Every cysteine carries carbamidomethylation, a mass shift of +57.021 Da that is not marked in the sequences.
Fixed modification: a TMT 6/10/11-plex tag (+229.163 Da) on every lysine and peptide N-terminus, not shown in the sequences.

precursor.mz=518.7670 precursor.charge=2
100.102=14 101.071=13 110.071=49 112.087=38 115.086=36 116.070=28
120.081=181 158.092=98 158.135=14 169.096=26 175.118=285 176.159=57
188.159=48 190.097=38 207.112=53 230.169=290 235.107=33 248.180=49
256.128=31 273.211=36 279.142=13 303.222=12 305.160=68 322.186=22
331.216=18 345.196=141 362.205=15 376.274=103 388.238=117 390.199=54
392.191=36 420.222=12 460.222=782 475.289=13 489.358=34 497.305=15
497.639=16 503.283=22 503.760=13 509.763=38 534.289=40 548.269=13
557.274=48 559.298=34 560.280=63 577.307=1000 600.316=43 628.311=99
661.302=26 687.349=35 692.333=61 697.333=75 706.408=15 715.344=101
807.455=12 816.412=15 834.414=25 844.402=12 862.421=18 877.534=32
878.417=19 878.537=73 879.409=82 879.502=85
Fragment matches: {"y1 +R": 175.118, "y2 +F": 322.186, "y5 +PAS": 577.307, "y6 +D": 692.333, "b1 +D": 345.196, "b2 +D": 460.222, "b3 +P": 557.274, "b4 +A": 628.311, "b5 +S": 715.344, "y1-NH3": 158.092, "y2-NH3": 305.160, "y3-NH3": 392.191, "y5-H2O": 559.298, "y5-NH3": 560.280, "b5-H2O": 697.333, "b6-H2O": 844.402, "a4": 600.316, "a5": 687.349, "prec-H2O++": 509.763, "internal PA": 169.096, "internal SF-CO": 207.112, "internal SF": 235.107, "internal PAS": 256.128, "imm. R-NH3": 112.087, "imm. F": 120.081, "whole tag": 230.169}
Interpretation: DDPASFR
How sure: almost certain, 99%
Modifications: only the fixed ones | Calculated monoisotopic mass: 1035.5188 Da | Mass error: +0.6 ppm | Intensity explained: 74% | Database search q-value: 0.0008 | From protein: Protein transport protein SEC23 (NEMVEDRAFT_v1g187740, A7SB00) | Protein positions: 566-572 | Species: Nematostella vectensis | Residues the ladder does not order: none

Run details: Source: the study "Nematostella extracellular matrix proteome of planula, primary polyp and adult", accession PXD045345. Source organism: Nematostella vectensis. Sample details: material: decellularized mesoglea (extracellular matrix). Peptides were produced with trypsin as the protease. Instrument for these spectra: Q Exactive.